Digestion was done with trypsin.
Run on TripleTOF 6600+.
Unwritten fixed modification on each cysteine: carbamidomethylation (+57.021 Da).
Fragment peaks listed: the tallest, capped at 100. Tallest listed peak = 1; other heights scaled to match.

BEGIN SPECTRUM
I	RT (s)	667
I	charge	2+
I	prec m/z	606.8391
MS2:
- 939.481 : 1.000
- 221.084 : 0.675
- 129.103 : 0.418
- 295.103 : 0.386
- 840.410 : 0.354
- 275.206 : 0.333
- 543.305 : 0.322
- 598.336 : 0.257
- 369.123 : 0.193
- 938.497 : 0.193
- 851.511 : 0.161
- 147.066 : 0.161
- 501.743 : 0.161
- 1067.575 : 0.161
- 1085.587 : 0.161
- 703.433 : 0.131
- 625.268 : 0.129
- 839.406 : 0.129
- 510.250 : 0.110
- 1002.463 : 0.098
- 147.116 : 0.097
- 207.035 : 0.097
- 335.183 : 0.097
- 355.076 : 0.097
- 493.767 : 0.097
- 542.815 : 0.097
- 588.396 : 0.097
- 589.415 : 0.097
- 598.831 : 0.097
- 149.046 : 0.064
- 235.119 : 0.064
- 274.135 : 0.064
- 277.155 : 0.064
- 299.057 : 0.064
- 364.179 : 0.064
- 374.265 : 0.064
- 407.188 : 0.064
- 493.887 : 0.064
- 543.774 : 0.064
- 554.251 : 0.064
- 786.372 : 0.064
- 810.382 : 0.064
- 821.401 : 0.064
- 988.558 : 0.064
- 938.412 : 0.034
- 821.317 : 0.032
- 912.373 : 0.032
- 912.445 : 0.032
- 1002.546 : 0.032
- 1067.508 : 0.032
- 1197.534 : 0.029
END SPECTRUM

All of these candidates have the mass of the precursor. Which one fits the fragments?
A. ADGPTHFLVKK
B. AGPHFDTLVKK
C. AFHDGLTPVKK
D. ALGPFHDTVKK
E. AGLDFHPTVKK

B fits best.

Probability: 0.99
Fragment annotation: 129.103 -> y1-H2O; 275.206 -> y2; 510.250 -> b5; 542.815 -> y9^2; 588.396 -> y5; 598.336 -> precursor-NH3^2; 625.268 -> b6; 703.433 -> y6; 821.401 -> b8-H2O; 839.406 -> b8; 1067.575 -> y9-NH3